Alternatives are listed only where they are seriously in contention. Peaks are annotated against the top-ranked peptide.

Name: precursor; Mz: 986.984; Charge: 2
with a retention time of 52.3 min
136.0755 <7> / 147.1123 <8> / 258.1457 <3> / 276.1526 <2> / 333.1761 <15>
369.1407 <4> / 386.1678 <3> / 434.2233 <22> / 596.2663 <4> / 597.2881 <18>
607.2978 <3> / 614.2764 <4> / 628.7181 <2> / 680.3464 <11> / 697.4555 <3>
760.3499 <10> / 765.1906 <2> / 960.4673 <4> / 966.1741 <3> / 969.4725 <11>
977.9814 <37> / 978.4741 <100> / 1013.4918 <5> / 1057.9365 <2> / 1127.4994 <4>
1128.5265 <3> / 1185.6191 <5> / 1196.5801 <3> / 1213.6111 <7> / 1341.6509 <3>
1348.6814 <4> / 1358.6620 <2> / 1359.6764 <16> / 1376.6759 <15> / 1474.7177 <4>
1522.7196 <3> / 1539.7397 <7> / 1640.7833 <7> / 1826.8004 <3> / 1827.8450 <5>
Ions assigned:
* 147.1123 = y1 +K
* 276.1526 = y2 +E
* 333.1761 = y3 +G
* 434.2233 = y4 +T
* 597.2881 = y5 +Y
* 760.3499 = y6 +Y
* 960.4673 = y8 +SL
* 1359.6764 = y12
* 680.3464 = y12 2+
* 1474.7177 = y13 +D
* 386.1678 = b4
* 614.2764 = b6 +ID
* 1013.4918 = b10
* 1213.6111 = b12 +SL
* 1376.6759 = b13 +Y
* 1539.7397 = b14 +Y
* 1640.7833 = b15 +T
* 258.1457 = y2-H2O
* 369.1407 = b4-NH3
* 596.2663 = b6-H2O
* 1196.5801 = b12-NH3
* 1358.6620 = b13-H2O
* 1522.7196 = b14-NH3
* 1185.6191 = a12
* 1348.6814 = a13
* 977.9814 = parent-H2O 2+
* 978.4741 = parent-NH3 2+
* 136.0755 = imm Y
Shortlist:
- QGAEIDGRSVSLYYTGEK (99%)
Calculated mass: 1971.9538 Da
Explained intensity: 88%
Bond coverage: 10 of 17
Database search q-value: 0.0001
Organism: Mus musculus
Order taken from the database: Q1-E4, G7-V10, S11-L12

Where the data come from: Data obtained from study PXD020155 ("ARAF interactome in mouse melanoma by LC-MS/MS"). The sample under study is from Mus musculus. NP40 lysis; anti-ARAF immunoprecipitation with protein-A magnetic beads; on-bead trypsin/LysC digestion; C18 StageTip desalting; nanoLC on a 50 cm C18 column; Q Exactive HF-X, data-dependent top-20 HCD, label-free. Conditions of this sample: strain: NRAS-mutated mouse melanoma cells; material: cultured melanoma cells; medium: HAM F-12 with 10% fetal bovine serum; extract: anti-ARAF immunoprecipitation, on-bead tryptic digest. Digestion was done with trypsin. Instrument: Q Exactive HF-X, HCD.